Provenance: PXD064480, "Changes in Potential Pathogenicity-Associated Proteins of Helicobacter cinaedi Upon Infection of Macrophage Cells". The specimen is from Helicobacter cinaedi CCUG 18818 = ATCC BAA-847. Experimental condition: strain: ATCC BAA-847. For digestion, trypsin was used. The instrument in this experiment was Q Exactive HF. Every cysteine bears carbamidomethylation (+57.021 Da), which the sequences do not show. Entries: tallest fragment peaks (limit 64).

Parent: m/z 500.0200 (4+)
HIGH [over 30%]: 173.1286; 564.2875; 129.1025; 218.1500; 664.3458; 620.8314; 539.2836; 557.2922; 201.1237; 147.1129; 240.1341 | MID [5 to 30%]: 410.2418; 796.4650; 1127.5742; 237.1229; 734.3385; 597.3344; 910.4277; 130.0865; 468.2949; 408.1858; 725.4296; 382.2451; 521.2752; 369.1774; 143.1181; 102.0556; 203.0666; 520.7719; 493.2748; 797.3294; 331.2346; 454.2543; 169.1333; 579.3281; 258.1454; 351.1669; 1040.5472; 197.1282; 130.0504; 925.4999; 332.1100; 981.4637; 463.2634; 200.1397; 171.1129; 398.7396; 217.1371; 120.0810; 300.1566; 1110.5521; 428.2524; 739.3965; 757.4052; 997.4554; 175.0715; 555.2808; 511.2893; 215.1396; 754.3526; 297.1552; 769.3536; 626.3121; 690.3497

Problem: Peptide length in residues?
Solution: It has 18 residues.

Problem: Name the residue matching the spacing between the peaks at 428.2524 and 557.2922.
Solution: The distance between the peaks is 129.0398, which fits the residue mass of glutamate (E), 129.0426.

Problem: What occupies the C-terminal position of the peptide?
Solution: That is lysine (K).

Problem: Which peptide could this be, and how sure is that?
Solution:
#1 EKGIEISLSDEAKEHIAK (0.99)

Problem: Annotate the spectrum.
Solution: 147.1129 y1, 218.1500 y2, 331.2346 y3, 468.2949 y4, 597.3344 y5, 725.4296 y6, 796.4650 y7, 398.7396 y7^2, 925.4999 y8, 463.2634 y8^2, 1040.5472 y9, 520.7719 y9^2, 1127.5742 y10, 564.2875 y10^2, 620.8314 y11^2, 664.3458 y12^2, 258.1454 b2, 428.2524 b4, 557.2922 b5, 757.4052 b7, 129.1025 y1-H2O, 130.0865 y1-NH3, 200.1397 y2-H2O, 201.1237 y2-NH3, 579.3281 y5-H2O, 454.2543 y8-H2O^2, 1110.5521 y10-NH3, 555.2808 y10-H2O^2, 240.1341 b2-H2O, 297.1552 b3-H2O, 410.2418 b4-H2O, 539.2836 b5-H2O, 739.3965 b7-H2O, 102.0556 a1, 143.1181 internal GI-CO, 171.1129 internal GI, 175.0715 internal SD-CO, 203.0666 internal SD, 300.1566 internal GIE, 332.1100 internal SDE, 521.2752 y9^2 iso1

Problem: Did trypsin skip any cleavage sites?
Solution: 2, located after K2 and K13.